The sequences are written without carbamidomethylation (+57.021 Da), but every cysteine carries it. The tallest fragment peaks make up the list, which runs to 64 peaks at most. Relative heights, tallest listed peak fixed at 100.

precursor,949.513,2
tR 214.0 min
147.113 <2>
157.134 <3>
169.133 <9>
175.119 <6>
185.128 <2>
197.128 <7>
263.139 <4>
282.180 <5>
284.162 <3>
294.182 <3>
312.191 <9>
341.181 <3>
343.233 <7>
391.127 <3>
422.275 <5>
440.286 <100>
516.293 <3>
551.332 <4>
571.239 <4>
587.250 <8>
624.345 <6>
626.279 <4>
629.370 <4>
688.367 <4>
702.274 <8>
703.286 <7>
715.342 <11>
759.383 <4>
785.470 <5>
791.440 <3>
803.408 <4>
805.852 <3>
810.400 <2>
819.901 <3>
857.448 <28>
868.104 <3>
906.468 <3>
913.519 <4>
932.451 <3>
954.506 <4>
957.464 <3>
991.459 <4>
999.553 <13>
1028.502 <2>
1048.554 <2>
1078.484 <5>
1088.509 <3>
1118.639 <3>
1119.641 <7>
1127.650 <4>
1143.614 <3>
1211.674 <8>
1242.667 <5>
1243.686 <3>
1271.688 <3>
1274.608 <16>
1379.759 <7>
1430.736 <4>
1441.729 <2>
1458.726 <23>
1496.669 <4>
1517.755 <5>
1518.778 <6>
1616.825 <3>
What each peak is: y1 147.113 | a2 157.134 | PV-CO internal 169.133 | b2 185.128 | PV internal 197.128 | b3 282.180 | PVS internal 284.162 | PPV internal 294.182 | DKP internal 341.181 | y3 343.233 | SGMD internal 391.127 | y4-H2O 422.275 | y4 440.286 | PVSGMD internal 587.250 | y14++ 759.383 | y16++ 857.448 | y9 999.553 | y10 1127.650 | b12 1242.667 | y13 1430.736 | b14 1458.726 | y14 1517.755 | y15 1616.825
Candidates, best first: {"ALPVSGMDKPVFTDPPVK": 0.99}
Mods: none; Cleavages seen: 10 of 17; Species: Homo sapiens; Order taken from the database: A1-L2, G6-D8, P10-F12, T13-D14, P16-V17

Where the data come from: The biological source of the sample is Homo sapiens. Sample conditions: material: peripheral blood mononuclear cell nuclear extract; treatment: none (nuclear proteome); extract: nuclear extract, FASP digest; method: label-free, SAX fractionation; fraction: SAX pH 11. The fragmentation method was HCD.